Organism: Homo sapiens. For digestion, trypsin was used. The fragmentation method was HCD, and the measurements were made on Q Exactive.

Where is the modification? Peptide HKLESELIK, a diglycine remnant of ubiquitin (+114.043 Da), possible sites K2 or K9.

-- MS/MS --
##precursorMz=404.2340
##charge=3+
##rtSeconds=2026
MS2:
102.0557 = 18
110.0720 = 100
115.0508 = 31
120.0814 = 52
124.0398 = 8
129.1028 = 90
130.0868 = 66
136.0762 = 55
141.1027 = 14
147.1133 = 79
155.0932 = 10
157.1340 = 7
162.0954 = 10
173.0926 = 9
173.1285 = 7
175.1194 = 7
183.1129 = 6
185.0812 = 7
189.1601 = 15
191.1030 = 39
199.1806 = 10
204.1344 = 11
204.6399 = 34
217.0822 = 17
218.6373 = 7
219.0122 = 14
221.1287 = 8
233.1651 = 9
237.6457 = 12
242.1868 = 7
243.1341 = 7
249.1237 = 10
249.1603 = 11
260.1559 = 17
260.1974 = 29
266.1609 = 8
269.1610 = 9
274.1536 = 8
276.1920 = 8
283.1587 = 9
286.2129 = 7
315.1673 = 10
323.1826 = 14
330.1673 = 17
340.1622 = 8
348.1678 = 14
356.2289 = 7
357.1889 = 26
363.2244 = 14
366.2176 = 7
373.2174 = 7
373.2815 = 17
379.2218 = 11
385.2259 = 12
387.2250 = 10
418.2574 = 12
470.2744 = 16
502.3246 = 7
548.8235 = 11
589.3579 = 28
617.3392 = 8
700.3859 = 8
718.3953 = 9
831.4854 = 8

The site turns out to be K2: HK(gg)LESELIK. There is a fit between y(1) at 147.1133, y(2) at 260.1974 and y(5) at 589.3579 and K2, and none between y(1) at 147.1133, y(2) at 260.1974 and y(5) at 589.3579 and K9.

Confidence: probable, 90%
Matched peaks:
102.0557 imm. E
110.0720 imm. H
129.1028 y(1)-H2O
130.0868 y(1)-NH3
147.1133 y(1)
242.1868 y(2)-H2O
260.1974 y(2)
330.1673 int. LES
373.2815 y(3)
502.3246 y(4)
589.3579 y(5)
700.3859 y(6)-H2O
718.3953 y(6)
831.4854 y(7)